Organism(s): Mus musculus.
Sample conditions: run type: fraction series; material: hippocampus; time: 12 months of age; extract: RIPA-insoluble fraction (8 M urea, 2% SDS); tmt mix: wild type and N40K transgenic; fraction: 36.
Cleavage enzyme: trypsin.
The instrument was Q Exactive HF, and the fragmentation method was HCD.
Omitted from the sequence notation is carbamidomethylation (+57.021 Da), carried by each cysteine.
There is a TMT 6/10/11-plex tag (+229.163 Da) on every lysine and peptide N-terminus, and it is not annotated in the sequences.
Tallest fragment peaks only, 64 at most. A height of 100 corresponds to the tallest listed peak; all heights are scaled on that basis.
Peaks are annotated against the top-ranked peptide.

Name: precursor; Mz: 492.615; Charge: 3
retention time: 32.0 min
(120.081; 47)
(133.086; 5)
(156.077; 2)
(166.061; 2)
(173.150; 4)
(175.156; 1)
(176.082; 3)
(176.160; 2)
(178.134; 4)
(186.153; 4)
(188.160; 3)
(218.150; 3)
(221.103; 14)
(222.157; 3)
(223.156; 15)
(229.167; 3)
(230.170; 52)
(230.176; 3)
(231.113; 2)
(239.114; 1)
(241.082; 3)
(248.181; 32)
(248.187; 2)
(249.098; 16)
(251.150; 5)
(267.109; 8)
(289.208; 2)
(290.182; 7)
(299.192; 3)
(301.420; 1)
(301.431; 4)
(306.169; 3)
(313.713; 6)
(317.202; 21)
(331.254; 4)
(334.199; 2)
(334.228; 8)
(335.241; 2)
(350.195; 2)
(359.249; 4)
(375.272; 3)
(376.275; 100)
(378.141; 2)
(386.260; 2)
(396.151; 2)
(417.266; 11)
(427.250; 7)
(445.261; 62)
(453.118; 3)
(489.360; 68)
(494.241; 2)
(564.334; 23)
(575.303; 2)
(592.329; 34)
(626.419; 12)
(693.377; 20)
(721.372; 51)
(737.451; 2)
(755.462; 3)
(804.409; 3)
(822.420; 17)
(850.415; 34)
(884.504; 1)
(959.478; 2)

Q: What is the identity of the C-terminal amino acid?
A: Lysine (K).

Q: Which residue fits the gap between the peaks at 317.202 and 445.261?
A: The match is glutamine (Q): gap 128.059, residue mass 128.059.

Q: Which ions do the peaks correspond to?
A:
120.081 F immonium
223.156 HI-28 internal
230.170 tag ion
239.114 EH-28 internal
249.098 EH-18 internal
251.150 HI internal
267.109 EH internal
289.208 a1
313.713 y3(2+)
317.202 b1
359.249 y1-17
376.275 y1
378.141 EEH-18 internal
396.151 EEH internal
417.266 a2
427.250 b2-18
445.261 b2
489.360 y2
494.241 b6(2+)
564.334 a3
575.303 b3-17
592.329 b3
626.419 y3
693.377 a4
721.372 b4
737.451 y4-18
755.462 y4
822.420 a5
850.415 b5
884.504 y5

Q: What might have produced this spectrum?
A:
1. SQFEEHIK (0.99)

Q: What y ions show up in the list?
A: y1, y2, y3, y4 and y5.

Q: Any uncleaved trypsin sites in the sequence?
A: None present.

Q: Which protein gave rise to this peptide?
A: E3 ubiquitin-protein ligase TTC3 (Ttc3, O88196), residues 1690 to 1697.